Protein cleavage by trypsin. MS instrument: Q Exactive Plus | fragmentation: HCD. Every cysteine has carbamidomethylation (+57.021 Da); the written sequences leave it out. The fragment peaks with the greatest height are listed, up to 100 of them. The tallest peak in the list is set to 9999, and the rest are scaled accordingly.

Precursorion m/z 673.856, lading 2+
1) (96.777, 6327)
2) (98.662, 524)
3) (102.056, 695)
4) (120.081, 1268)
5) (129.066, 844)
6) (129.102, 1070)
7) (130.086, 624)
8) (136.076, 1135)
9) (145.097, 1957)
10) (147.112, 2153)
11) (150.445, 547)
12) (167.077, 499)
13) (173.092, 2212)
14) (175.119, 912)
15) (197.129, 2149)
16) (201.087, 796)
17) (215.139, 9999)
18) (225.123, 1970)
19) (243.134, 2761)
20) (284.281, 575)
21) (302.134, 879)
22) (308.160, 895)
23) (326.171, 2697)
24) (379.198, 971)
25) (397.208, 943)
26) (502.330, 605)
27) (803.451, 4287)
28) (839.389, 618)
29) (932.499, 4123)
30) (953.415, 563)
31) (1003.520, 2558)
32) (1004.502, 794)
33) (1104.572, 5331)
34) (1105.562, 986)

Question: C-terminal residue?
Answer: Lysine, symbol K.

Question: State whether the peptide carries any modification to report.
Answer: No.

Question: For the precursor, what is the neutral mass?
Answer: Subtract 1.00728 from the m/z and multiply the result by 2: 1345.697 Da.

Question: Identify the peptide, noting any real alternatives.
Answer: EITAEETAELLK
Chance of being right: 99%
Could also be: nothing close

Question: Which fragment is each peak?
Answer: {"215.139": "a2", "1104.572": "y10", "803.451": "y7", "932.499": "y8", "243.134": "b2", "326.171": "b3-H2O", "1003.520": "y9", "173.092": "int TA", "147.112": "y1", "225.123": "b2-H2O", "145.097": "int TA-CO", "129.102": "y1-H2O", "397.208": "b4-H2O", "302.134": "int TAE", "201.087": "int AE", "102.056": "a1", "130.086": "y1-NH3", "502.330": "y4"}

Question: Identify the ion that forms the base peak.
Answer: m/z 215.139, ion a2, the first 2 residues (EI), charge 1+, minus CO.